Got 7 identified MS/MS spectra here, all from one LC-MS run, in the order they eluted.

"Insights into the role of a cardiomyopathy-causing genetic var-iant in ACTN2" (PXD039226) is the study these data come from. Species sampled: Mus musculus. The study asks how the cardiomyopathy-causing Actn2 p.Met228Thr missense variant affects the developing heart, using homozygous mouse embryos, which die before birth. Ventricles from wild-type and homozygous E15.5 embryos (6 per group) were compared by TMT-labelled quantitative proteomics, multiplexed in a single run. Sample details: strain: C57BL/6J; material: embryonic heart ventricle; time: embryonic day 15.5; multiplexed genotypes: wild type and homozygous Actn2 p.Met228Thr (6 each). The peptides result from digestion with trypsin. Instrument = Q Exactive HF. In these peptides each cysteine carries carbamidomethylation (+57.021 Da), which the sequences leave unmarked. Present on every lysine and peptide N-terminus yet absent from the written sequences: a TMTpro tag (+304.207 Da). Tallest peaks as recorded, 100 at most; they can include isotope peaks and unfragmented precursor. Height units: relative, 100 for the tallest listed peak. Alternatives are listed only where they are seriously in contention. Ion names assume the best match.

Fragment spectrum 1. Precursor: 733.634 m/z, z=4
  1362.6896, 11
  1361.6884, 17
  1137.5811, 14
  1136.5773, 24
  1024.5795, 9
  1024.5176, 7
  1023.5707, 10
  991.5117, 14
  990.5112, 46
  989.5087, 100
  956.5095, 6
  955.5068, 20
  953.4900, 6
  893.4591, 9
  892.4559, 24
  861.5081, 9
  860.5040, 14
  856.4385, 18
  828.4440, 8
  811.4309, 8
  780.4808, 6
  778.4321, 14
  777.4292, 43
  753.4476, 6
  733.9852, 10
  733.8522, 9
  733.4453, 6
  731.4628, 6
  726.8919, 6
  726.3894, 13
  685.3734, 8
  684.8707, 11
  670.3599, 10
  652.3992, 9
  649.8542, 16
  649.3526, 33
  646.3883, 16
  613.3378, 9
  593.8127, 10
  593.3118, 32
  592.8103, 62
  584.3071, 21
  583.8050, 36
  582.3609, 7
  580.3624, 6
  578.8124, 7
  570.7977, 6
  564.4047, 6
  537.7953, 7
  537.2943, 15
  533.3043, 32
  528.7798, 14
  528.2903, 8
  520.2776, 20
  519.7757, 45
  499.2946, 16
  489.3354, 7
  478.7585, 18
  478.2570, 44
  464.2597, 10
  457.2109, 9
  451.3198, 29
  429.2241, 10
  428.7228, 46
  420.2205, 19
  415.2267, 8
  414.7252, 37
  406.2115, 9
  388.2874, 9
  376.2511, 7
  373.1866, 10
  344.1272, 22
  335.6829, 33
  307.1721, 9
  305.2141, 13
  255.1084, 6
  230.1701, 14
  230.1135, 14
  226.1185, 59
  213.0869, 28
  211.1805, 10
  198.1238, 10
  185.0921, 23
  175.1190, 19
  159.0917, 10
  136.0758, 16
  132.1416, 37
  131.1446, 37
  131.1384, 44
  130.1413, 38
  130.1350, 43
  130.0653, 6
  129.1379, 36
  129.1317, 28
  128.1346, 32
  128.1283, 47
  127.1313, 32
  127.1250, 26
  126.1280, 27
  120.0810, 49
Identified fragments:
F immonium	120.0810
tag reporter	126.1280
tag reporter	127.1250
tag reporter	127.1313
tag reporter	128.1283
tag reporter	128.1346
tag reporter	129.1317
tag reporter	129.1379
tag reporter	130.1350
tag reporter	130.1413
tag reporter	131.1384
tag reporter	131.1446
tag reporter	132.1416
W immonium	159.0917
y1	175.1190
PD-CO internal	185.0921
PQ-CO internal	198.1238
PD internal	213.0869
PQ internal	226.1185
TQ internal	230.1135
tag ion	305.2141
b3++	307.1721
b4++	335.6829
PDM internal	344.1272
PQF internal	373.1866
y4	420.2205
b5++	428.7228
b5++ M+1	429.2241
PDMI internal	457.2109
b6++	478.2570
b6++ M+1	478.7585
b2	499.2946
b7-H2O++	519.7757
b7-H2O++ M+1	520.2776
b7++	528.7798
y5	533.3043
b8-H2O++	583.8050
b8-H2O++ M+1	584.3071
b8++	592.8103
b8++ M+1	593.3118
b8++ M+2	593.8127
b3	613.3378
y6	646.3883
b9++	649.3526
b9++ M+1	649.8542
b4	670.3599
b10++	684.8707
b10++ M+1	685.3734
b11-H2O++	726.3894
b11-H2O++ M+1	726.8919
y7	777.4292
y7 M+1	778.4321
a5	828.4440
b5	856.4385
y8	892.4559
y8 M+1	893.4591
b6	955.5068
b6 M+1	956.5095
y9	989.5087
y9 M+1	990.5112
y9 M+2	991.5117
y10	1136.5773
y10 M+1	1137.5811
y12	1361.6884
y12 M+1	1362.6896
Likeliest peptide: GHNGWVTQIATTPQFPDMILSASR
Certainty: 99%
Next best: none close

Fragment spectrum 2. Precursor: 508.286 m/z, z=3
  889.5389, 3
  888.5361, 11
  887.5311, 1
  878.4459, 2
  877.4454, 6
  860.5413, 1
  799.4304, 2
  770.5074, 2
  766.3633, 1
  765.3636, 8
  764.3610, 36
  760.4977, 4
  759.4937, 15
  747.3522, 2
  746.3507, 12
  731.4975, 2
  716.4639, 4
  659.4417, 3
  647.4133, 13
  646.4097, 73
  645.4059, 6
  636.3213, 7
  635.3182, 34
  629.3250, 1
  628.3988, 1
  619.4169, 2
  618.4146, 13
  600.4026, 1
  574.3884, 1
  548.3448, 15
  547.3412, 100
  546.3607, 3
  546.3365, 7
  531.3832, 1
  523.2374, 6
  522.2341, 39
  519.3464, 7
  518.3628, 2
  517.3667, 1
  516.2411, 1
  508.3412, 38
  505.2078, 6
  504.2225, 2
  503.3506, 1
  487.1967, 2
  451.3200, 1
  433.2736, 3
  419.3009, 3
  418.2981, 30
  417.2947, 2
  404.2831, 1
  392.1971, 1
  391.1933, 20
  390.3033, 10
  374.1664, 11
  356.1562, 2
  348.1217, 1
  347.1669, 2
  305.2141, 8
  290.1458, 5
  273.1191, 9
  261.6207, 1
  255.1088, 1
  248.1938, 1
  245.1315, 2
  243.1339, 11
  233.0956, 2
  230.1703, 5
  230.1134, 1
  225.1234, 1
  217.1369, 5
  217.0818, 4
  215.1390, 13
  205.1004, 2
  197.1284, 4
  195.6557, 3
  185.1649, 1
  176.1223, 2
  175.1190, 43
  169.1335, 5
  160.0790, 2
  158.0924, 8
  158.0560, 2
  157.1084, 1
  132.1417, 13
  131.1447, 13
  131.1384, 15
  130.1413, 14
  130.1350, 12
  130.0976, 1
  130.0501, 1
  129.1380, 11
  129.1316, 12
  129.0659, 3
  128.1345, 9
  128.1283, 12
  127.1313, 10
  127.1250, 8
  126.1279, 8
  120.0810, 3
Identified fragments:
tag reporter	126.1279
tag reporter	127.1250
tag reporter	127.1313
tag reporter	128.1283
tag reporter	128.1345
tag reporter	129.1316
tag reporter	129.1380
tag reporter	130.1350
tag reporter	130.1413
tag reporter	131.1384
tag reporter	131.1447
tag reporter	132.1417
y1-H2O	157.1084
y1-NH3	158.0924
y1	175.1190
y1 M+1	176.1223
MT-CO internal	205.1004
IE-CO internal	215.1390
TD internal	217.0818
IM-CO internal	217.1369
IE-H2O internal	225.1234
MT internal	233.0956
IE internal	243.1339
IM internal	245.1315
y4++	261.6207
y2-NH3	273.1191
y2	290.1458
tag ion	305.2141
MTD internal	348.1217
y3-NH3	374.1664
a1	390.3033
y3	391.1933
y3 M+1	392.1971
b1	418.2981
b1 M+1	419.3009
y4-H2O	504.2225
y4-NH3	505.2078
a2	519.3464
y4	522.2341
y4 M+1	523.2374
b2	547.3412
b2 M+1	548.3448
a3	618.4146
a3 M+1	619.4169
b3-H2O	628.3988
y5	635.3182
y5 M+1	636.3213
b3	646.4097
b3 M+1	647.4133
a4	731.4975
y6-H2O	746.3507
y6-H2O M+1	747.3522
b4	759.4937
b4 M+1	760.4977
y6	764.3610
y6 M+1	765.3636
y6 M+2	766.3633
a5	860.5413
y7	877.4454
y7 M+1	878.4459
b5	888.5361
b5 M+1	889.5389
Likeliest peptide: IEVIEIMTDR
Certainty: 99%
Next best: none close

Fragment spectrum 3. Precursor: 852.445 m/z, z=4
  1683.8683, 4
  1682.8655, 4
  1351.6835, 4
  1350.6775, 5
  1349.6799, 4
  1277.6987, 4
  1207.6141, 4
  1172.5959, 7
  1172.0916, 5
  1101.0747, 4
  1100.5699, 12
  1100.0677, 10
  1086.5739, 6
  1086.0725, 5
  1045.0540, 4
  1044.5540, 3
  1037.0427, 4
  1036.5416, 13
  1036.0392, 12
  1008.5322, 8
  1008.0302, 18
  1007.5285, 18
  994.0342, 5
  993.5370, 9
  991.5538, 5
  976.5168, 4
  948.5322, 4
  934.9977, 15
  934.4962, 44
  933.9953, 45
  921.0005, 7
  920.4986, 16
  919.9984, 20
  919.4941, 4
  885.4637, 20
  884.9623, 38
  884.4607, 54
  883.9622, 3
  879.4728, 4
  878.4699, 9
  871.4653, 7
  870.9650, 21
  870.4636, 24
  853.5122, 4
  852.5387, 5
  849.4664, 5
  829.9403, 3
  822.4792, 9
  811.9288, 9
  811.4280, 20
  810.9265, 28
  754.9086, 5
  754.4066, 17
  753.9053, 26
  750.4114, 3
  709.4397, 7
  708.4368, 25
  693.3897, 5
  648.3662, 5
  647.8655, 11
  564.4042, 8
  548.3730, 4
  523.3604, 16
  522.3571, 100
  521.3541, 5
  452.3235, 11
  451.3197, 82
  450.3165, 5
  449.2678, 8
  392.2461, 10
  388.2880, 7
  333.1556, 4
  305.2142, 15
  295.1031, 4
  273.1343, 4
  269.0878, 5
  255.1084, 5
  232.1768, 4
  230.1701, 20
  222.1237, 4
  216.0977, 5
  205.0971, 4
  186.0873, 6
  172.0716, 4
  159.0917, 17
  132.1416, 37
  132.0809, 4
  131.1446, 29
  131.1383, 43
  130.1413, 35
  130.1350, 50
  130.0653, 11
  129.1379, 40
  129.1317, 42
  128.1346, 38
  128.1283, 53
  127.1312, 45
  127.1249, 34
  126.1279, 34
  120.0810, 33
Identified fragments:
F immonium	120.0810
tag reporter	126.1279
tag reporter	127.1249
tag reporter	127.1312
tag reporter	128.1283
tag reporter	128.1346
tag reporter	129.1317
tag reporter	129.1379
tag reporter	130.1350
tag reporter	130.1413
tag reporter	131.1383
tag reporter	131.1446
tag reporter	132.1416
W immonium	159.0917
GN internal	172.0716
GQ internal	186.0873
FG internal	205.0971
QS internal	216.0977
tag ion	305.2142
FGQ internal	333.1556
b1	392.2461
b2	449.2678
y1	451.3197
y1 M+1	452.3235
y2	522.3571
y2 M+1	523.3604
b9++	647.8655
b9++ M+1	648.3662
b4	693.3897
y3	708.4368
y3 M+1	709.4397
b5	750.4114
b11++	753.9053
b11++ M+1	754.4066
b11++ M+2	754.9086
b12++	810.9265
b12++ M+1	811.4280
b12++ M+2	811.9288
y4	822.4792
b6	878.4699
b6 M+1	879.4728
b13++	884.4607
b13++ M+1	884.9623
b13++ M+2	885.4637
y5-NH3	919.4941
b14++	933.9953
b14++ M+1	934.4962
b14++ M+2	934.9977
y6-NH3	976.5168
b7	991.5538
y6	993.5370
b15++	1007.5285
b15++ M+1	1008.0302
b15++ M+2	1008.5322
b16++	1036.0392
b16++ M+1	1036.5416
b16++ M+2	1037.0427
b17++	1100.0677
b17++ M+1	1100.5699
b17++ M+2	1101.0747
b19++	1172.0916
b19++ M+1	1172.5959
b20++	1207.6141
b9-NH3	1277.6987
Likeliest peptide: SGPFGQIFRPDNFVFGQSGAGNNWAK
Certainty: 99%
Next best: none close

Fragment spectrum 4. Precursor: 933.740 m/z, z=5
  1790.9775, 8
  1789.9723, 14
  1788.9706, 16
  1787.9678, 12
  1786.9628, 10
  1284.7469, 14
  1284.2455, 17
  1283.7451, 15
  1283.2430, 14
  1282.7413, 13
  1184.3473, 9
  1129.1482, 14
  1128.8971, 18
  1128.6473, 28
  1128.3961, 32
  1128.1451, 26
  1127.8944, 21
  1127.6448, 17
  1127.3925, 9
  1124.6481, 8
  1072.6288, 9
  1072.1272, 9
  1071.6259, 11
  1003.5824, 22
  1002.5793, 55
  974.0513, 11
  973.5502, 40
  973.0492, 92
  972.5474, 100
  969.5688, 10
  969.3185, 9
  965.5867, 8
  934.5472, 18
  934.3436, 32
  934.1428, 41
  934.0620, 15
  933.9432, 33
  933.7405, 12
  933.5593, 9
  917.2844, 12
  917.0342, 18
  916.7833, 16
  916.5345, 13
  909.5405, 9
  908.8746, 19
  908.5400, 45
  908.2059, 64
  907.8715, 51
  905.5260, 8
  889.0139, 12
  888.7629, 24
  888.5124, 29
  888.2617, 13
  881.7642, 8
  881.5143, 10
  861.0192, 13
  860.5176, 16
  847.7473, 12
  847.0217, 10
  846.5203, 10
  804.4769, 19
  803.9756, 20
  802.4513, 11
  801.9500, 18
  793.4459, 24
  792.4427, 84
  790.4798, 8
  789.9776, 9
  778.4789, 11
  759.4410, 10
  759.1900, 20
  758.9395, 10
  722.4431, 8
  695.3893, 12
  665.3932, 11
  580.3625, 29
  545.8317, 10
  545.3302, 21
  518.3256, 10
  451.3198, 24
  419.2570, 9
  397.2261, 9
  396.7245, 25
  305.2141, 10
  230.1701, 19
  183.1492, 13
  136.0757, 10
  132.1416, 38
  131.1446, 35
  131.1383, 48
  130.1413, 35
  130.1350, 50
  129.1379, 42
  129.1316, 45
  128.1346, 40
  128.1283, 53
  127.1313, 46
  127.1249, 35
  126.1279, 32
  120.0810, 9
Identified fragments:
F immonium	120.0810
tag reporter	126.1279
tag reporter	127.1249
tag reporter	127.1313
tag reporter	128.1283
tag reporter	128.1346
tag reporter	129.1316
tag reporter	129.1379
tag reporter	130.1350
tag reporter	130.1413
tag reporter	131.1383
tag reporter	131.1446
tag reporter	132.1416
Y immonium	136.0757
tag ion	305.2141
y4++	396.7245
y4++ M+1	397.2261
b1	419.2570
y1	451.3198
b2	518.3256
y2	580.3625
b3	665.3932
y3	695.3893
b4	778.4789
y4	792.4427
y4 M+1	793.4459
b12++	801.9500
b12++ M+1	802.4513
y5	905.5260
y21+++	907.8715
y21+++ M+1	908.2059
y21+++ M+2	908.5400
y21+++ M+3	908.8746
precursor^5	933.7405
precursor^5 M+1	933.9432
precursor^5 M+2	934.1428
precursor^5 M+3	934.3436
b15++	972.5474
b15++ M+1	973.0492
b15++ M+2	973.5502
b15++ M+3	974.0513
y6	1002.5793
y6 M+1	1003.5824
Likeliest peptide: NVFIIGATNRPDIIDPAILRPGRLDQLIYIPLPDEK
Certainty: 90%
Next best: none close

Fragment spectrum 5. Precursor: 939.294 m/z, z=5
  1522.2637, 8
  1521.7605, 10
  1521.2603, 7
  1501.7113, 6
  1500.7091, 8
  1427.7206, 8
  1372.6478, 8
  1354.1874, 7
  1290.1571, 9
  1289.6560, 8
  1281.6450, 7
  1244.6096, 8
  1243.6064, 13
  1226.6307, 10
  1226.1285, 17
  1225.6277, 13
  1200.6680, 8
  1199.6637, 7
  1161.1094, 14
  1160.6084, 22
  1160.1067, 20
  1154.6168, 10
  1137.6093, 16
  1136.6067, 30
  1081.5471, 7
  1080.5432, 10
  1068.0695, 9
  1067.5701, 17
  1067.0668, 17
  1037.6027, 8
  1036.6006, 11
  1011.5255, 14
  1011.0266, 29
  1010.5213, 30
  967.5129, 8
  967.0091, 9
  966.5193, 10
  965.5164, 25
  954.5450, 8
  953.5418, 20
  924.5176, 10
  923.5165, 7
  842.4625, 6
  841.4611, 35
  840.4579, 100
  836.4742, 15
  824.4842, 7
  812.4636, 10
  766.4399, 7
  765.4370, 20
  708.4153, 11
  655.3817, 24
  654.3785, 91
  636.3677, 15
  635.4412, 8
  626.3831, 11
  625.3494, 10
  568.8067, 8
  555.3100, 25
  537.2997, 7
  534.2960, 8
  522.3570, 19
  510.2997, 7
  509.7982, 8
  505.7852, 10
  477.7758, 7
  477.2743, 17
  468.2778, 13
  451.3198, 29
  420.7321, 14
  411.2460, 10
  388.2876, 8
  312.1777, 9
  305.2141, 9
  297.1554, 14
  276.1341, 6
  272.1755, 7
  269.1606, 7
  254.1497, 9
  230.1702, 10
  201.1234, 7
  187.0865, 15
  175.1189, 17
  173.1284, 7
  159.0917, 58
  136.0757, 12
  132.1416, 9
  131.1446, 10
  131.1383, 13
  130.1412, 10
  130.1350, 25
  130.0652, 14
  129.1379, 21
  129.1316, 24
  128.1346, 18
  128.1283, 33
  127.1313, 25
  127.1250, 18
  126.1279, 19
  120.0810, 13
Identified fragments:
F immonium	120.0810
tag reporter	126.1279
tag reporter	127.1250
tag reporter	127.1313
tag reporter	128.1283
tag reporter	128.1346
tag reporter	129.1316
tag reporter	129.1379
tag reporter	130.1350
tag reporter	130.1412
tag reporter	131.1383
tag reporter	131.1446
tag reporter	132.1416
Y immonium	136.0757
W immonium	159.0917
SI-CO internal	173.1284
y1	175.1189
SI internal	201.1234
FQ internal	276.1341
tag ion	305.2141
y2	312.1777
y3	411.2460
b1	468.2778
b2-H2O	537.2997
b2	555.3100
a3	626.3831
b3-H2O	636.3677
b3	654.3785
b3 M+1	655.3817
y6	708.4153
y7	765.4370
y7 M+1	766.4399
a4	812.4636
y8	836.4742
b4	840.4579
b4 M+1	841.4611
b4 M+2	842.4625
b5	953.5418
b5 M+1	954.5450
y9	965.5164
y9 M+1	966.5193
y14++	967.0091
y14++ M+1	967.5129
y15++	1010.5213
y15++ M+1	1011.0266
y15++ M+2	1011.5255
y16++	1067.0668
y16++ M+1	1067.5701
y16++ M+2	1068.0695
y10	1080.5432
y10 M+1	1081.5471
b8-H2O	1136.6067
b8-H2O M+1	1137.6093
b8	1154.6168
y17++	1160.1067
y17++ M+1	1160.6084
y17++ M+2	1161.1094
y18++	1225.6277
y18++ M+1	1226.1285
y18++ M+2	1226.6307
y11	1243.6064
y11 M+1	1244.6096
y19++	1289.6560
y19++ M+1	1290.1571
y12	1372.6478
y13	1500.7091
y13 M+1	1501.7113
y23++	1521.2603
y23++ M+1	1521.7605
y23++ M+2	1522.2637
Likeliest peptide: YSVWIGGSILASLSTFQQMWISKQEYDEAGPSIVHR
Certainty: 99%
Next best: none close

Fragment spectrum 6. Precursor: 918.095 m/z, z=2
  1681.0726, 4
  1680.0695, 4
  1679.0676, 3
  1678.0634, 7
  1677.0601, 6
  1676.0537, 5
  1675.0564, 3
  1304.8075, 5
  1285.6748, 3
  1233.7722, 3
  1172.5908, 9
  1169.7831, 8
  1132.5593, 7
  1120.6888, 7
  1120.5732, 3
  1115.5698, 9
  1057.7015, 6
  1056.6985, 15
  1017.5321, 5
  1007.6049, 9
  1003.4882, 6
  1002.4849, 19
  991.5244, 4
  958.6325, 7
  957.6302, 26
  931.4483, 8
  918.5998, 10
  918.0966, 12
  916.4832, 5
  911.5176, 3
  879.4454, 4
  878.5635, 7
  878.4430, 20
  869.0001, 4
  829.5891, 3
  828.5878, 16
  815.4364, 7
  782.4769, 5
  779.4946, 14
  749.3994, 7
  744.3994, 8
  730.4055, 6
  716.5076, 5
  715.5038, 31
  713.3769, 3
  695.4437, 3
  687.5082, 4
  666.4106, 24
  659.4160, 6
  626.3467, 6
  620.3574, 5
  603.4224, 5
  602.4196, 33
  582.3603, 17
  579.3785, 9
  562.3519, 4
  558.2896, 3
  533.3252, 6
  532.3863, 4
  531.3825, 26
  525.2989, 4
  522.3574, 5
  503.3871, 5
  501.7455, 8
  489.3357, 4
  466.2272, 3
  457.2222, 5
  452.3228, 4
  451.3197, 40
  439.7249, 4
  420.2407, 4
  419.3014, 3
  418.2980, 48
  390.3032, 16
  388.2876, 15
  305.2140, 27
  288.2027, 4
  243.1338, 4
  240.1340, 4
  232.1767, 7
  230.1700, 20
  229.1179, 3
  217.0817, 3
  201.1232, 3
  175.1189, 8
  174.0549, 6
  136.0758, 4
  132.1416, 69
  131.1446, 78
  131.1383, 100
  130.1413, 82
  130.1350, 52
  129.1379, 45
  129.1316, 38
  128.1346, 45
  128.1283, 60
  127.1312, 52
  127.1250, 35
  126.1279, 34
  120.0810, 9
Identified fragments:
tag reporter	126.1279
tag reporter	127.1250
tag reporter	127.1312
tag reporter	128.1283
tag reporter	128.1346
tag reporter	129.1316
tag reporter	129.1379
tag reporter	130.1350
tag reporter	130.1413
tag reporter	131.1383
tag reporter	131.1446
tag reporter	132.1416
LS internal	201.1232
EV internal	229.1179
LE internal	243.1338
tag ion	305.2140
a1	390.3032
b1	418.2980
b1 M+1	419.3014
y1	451.3197
y1 M+1	452.3228
a2	503.3871
b2	531.3825
b2 M+1	532.3863
y2-NH3	562.3519
y2	579.3785
b3	602.4196
b3 M+1	603.4224
y3	666.4106
a4	687.5082
b4	715.5038
b4 M+1	716.5076
y4	779.4946
b5	828.5878
b5 M+1	829.5891
y5	878.5635
precursor++	918.0966
precursor++ M+1	918.5998
b6	957.6302
b6 M+1	958.6325
y6	1007.6049
b7	1056.6985
b7 M+1	1057.7015
y7	1120.6888
b8	1169.7831
y8	1233.7722
y9	1304.8075
Likeliest peptide: LIALLEVLSQK
Certainty: 99%
Next best: none close

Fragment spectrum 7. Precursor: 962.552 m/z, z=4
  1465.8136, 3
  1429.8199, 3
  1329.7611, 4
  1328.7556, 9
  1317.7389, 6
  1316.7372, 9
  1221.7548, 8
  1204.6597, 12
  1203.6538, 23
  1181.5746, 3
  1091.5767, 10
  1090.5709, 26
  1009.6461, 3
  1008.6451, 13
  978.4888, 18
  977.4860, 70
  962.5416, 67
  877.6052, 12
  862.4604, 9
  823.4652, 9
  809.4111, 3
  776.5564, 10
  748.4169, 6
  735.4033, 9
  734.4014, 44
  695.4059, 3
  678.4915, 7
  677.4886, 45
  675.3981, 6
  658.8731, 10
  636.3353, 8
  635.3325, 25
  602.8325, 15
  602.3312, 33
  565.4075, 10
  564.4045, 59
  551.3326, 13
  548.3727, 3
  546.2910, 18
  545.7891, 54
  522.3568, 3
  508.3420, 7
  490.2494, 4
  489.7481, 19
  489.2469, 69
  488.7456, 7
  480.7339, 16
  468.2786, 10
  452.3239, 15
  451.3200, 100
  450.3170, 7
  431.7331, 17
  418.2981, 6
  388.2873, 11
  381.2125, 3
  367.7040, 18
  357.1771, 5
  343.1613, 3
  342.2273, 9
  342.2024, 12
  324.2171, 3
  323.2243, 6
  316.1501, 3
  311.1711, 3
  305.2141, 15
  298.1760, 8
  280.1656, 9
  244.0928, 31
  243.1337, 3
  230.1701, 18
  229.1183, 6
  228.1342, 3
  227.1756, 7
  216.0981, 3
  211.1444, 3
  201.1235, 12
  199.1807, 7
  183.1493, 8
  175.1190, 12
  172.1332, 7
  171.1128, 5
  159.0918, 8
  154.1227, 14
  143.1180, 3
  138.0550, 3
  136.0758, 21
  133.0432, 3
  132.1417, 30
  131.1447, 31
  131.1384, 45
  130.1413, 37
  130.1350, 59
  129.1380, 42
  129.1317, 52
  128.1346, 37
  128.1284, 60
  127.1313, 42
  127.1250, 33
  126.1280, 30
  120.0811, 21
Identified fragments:
tag reporter	126.1280
tag reporter	127.1250
tag reporter	127.1313
tag reporter	128.1284
tag reporter	128.1346
tag reporter	129.1317
tag reporter	129.1380
tag reporter	130.1350
tag reporter	130.1413
tag reporter	131.1384
tag reporter	131.1447
tag reporter	132.1417
LG-CO internal	143.1180
LG internal	171.1128
PL-CO internal	183.1493
LL-CO internal	199.1807
VT internal	201.1235
PL internal	211.1444
EN-CO internal	216.0981
LL internal	227.1756
VQ internal	228.1342
DL internal	229.1183
IE internal	243.1337
EN internal	244.0928
VTP-H2O internal	280.1656
VTP internal	298.1760
tag ion	305.2141
DVT internal	316.1501
DLL internal	342.2024
ENV internal	343.1613
QDL internal	357.1771
y1	451.3200
y1 M+1	452.3239
PLSLG internal	468.2786
y2	564.4045
y2 M+1	565.4075
b3	635.3325
b3 M+1	636.3353
y3	677.4886
y3 M+1	678.4915
b4	734.4014
b4 M+1	735.4033
y4	776.5564
b5	862.4604
y5	877.6052
b6	977.4860
b6 M+1	978.4888
y6	1008.6451
y6 M+1	1009.6461
b7	1090.5709
b7 M+1	1091.5767
b8	1203.6538
b8 M+1	1204.6597
y9	1221.7548
b9	1316.7372
b9 M+1	1317.7389
b10	1429.8199
Likeliest peptide: SENVQDLLLLDVTPLSLGIETAGGVMTVLIK
Certainty: 99%
Next best: none close